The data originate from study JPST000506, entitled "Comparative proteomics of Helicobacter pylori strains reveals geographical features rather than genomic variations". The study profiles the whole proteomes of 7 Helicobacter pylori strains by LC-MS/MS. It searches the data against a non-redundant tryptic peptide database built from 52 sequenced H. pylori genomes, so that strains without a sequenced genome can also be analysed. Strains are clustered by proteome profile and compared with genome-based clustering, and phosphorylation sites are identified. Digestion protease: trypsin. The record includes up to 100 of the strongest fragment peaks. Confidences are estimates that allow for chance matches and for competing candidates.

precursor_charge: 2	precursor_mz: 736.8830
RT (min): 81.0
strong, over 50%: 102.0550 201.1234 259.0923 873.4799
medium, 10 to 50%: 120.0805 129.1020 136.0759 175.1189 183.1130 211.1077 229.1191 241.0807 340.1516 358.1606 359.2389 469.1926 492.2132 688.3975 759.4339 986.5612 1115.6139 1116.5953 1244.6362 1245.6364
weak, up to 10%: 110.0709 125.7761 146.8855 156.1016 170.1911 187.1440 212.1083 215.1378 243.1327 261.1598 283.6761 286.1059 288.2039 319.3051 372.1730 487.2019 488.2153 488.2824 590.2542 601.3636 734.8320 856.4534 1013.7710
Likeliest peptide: EVEEINASIEALR, 99%
Mods: none | Chemical formula: C62H105N17O24 | Theoretical neutral mass: 1471.7518 Da | Error: -0.3 ppm | Backbone bonds with an ion: 11 of 12 | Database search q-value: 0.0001 | Measured neutral mass: 1471.751 Da
Ions assigned: 102.0550 is a1 | 175.1189 is y1 | 201.1234 is a2 | 211.1077 is b2-H2O | 215.1378 is internal EI-CO | 229.1191 is b2 | 241.0807 is internal EE-H2O | 243.1327 is internal EI | 259.0923 is internal EE | 288.2039 is y2 | 340.1516 is b3-H2O | 358.1606 is b3 | 359.2389 is y3 | 372.1730 is internal EEI | 469.1926 is b4-H2O | 487.2019 is b4 | 488.2824 is y4 | 601.3636 is y5 | 688.3975 is y6 | 759.4339 is y7 | 856.4534 is y8-NH3 | 873.4799 is y8 | 986.5612 is y9 | 1115.6139 is y10 | 1244.6362 is y11 | 1245.6364 is y11 isotope